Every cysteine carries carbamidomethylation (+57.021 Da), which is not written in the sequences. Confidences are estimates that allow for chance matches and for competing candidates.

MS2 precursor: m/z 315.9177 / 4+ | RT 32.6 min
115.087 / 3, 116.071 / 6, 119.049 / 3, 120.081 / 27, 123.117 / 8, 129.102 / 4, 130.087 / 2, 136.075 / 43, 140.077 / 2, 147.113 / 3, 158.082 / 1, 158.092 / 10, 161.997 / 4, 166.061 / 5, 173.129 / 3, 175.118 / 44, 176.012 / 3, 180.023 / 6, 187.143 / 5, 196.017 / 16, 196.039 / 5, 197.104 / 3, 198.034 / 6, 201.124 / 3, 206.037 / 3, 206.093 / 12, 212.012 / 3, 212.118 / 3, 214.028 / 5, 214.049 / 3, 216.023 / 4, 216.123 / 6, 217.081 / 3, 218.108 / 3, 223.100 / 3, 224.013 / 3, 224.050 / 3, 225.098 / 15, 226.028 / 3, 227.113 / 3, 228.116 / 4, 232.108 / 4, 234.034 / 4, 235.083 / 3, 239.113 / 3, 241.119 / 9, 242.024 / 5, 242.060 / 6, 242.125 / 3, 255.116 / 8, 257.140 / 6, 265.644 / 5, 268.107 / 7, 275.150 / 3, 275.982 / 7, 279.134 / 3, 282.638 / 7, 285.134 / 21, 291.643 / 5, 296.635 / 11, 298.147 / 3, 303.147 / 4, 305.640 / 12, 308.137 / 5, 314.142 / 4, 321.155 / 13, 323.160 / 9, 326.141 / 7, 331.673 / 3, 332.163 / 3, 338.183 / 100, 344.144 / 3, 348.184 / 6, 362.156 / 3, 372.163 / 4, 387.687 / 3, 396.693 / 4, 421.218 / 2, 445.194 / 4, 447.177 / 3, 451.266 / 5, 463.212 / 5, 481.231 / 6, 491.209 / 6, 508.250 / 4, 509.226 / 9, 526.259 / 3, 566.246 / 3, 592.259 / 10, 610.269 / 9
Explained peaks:
  175.118 y1+
  338.183 y2+
  451.266 y3+
  285.134 b2+
  372.163 b3+
  509.226 b4+
  255.116 b4++
  610.269 b5+
  305.640 b5++
  158.092 y1-NH3+
  321.155 y2-NH3+
  491.209 b4-H2O+
  592.259 b5-H2O+
  296.635 b5-H2O++
  396.693 b7-H2O++
  257.140 a2+
  481.231 a4+
  173.129 int LS-CO
  197.104 int HS-CO
  201.124 int LS
  225.098 int HS
  239.113 int HT
  344.144 int HSH-H2O
  362.156 int HSH
  120.081 Imm-F
  136.075 Imm-Y
Peptide: FHSHTLSLYR [near certain, 99%]
Precursor mass error: +0.5 ppm; Source protein: Ryanodine receptor 1 (Ryr1, E9PZQ0); Location: 1663-1672; Organism: Mus musculus; Residues the ladder does not order: F1-H2, L6-S7

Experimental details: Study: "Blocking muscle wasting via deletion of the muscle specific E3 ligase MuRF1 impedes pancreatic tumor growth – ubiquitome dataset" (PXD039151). Sample from Mus musculus. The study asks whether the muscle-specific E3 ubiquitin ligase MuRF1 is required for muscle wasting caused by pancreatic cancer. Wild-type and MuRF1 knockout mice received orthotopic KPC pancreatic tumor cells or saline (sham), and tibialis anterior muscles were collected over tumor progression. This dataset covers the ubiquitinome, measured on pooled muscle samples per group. Recorded for this sample: material: tibialis anterior muscle (pooled); extract: diGly (K-ε-GG) ubiquitin remnant peptide enrichment. Enzyme used for proteolysis: trypsin. How were the spectra acquired? On Orbitrap Fusion Lumos, using HCD.